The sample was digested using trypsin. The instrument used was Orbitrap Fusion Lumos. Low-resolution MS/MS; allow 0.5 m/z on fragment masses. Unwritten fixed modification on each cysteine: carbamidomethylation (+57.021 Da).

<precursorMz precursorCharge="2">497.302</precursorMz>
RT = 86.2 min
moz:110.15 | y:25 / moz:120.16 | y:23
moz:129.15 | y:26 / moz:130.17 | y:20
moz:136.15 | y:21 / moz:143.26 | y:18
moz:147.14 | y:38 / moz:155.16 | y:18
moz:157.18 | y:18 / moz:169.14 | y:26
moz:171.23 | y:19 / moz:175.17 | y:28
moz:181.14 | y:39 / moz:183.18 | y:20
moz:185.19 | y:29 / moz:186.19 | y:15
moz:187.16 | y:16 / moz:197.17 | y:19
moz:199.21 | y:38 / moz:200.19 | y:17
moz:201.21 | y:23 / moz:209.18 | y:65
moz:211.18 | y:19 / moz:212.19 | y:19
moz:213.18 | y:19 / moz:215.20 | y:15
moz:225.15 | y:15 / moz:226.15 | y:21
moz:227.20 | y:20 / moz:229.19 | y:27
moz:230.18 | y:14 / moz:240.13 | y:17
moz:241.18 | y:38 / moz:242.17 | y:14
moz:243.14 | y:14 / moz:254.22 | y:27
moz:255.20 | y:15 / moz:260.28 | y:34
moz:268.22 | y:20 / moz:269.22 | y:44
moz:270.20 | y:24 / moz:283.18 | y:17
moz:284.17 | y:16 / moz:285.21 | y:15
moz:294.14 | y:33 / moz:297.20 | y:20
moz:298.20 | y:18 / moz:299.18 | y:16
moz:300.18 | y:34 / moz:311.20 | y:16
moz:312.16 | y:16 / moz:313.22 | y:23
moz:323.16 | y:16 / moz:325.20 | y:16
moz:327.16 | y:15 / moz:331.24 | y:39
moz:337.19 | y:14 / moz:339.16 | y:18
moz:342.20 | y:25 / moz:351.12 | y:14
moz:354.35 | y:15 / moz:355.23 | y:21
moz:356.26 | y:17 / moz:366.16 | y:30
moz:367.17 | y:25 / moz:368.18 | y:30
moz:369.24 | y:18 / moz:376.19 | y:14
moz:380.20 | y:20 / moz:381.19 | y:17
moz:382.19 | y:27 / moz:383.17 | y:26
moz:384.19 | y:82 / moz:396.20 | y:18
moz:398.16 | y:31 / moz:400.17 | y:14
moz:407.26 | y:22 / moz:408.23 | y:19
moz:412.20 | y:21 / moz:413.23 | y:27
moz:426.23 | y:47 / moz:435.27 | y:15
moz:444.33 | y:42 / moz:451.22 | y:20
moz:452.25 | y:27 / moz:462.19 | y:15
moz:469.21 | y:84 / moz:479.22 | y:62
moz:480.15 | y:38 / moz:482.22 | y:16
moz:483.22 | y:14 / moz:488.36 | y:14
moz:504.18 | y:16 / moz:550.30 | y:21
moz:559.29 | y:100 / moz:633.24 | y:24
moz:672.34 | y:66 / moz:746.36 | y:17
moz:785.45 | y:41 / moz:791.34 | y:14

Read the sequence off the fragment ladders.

The precursor's neutral mass is 992.589 Da, given m/z 497.302 and charge 2+.

Start at 19.018 (water plus a proton) and follow the y series from the C-terminus:
y1 147.14: +128.12 = K/Q
y2 260.28: +113.14 = L/I
y3 331.24: +70.96 = A
y4 444.33: +113.09 = L/I
y5 559.29: +114.96 = D
y6 672.34: +113.05 = L/I
y7 785.45: +113.11 = L/I
Delta (MH+ - last y): 208.15 = tentatively A + H, order unknown

Series: b; read from: N-terminus; start: a proton (1.007):
b2 209.18: +208.17 = tentatively A + H, order unknown
b4 435.27: +226.09 = tentatively E + P, or L/I + L/I, order unknown
b5 550.30: +115.03 = D

From these steps alone: <208.17>LLDLAL(K/Q). L stands for leucine or isoleucine, which have the same mass.

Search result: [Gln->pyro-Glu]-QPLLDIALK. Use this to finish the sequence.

208.17 = [Gln->pyro-Glu]-QP (calculated 208.085)
The whole peptide comes to 992.591 Da, against 992.589 measured.

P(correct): 99%
Annotated peaks: 147.14 -> y1 | 260.28 -> y2 | 331.24 -> y3 | 444.33 -> y4 | 559.29 -> y5 | 672.34 -> y6 | 785.45 -> y7 | 209.18 -> b2 | 435.27 -> b4 | 550.30 -> b5 | 129.15 -> y1-H2O | 313.22 -> y3-H2O | 181.14 -> a2 | 294.14 -> a3 | 488.36 -> prec-H2O^2